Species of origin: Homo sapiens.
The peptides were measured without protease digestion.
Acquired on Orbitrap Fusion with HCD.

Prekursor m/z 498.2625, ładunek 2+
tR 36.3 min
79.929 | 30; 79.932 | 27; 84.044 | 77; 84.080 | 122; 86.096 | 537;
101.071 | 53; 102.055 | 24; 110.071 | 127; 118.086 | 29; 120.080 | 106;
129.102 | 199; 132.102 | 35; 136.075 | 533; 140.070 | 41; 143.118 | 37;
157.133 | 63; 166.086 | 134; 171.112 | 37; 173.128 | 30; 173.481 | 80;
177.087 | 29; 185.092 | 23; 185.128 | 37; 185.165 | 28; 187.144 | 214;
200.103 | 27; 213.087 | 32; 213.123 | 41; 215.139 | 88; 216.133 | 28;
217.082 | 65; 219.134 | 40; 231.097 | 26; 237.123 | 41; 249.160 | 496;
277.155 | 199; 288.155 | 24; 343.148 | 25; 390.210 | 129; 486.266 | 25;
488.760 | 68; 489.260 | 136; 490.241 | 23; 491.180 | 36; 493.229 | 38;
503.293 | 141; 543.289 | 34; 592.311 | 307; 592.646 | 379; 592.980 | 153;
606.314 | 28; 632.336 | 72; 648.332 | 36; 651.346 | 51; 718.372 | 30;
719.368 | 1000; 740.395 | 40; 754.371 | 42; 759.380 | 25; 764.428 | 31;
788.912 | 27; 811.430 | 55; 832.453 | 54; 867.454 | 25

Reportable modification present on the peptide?
No modification to report.

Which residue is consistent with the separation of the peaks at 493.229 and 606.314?
The observed gap, 113.085, agrees with the residue mass of leucine or isoleucine (L/I), 113.084.

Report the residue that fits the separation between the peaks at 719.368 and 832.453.
Spacing 113.085 -> leucine or isoleucine (L/I), residue mass 113.084.

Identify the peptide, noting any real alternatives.
YISEIGRSA 99%

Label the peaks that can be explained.
177.09 [y2]; 390.21 [y4]; 503.29 [y5]; 632.34 [y6]; 719.37 [y7]; 832.45 [y8]; 277.16 [b2]; 493.23 [b4]; 606.31 [b5]; 486.27 [y5-NH3]; 249.16 [a2]; 489.26 [precursor-H2O++]; 143.12 [IG-CO internal]; 171.11 [IG internal]; 217.08 [SE internal]; 84.04 [immonium E-H2O]; 86.10 [immonium L/I]; 102.06 [immonium E]; 136.08 [immonium Y]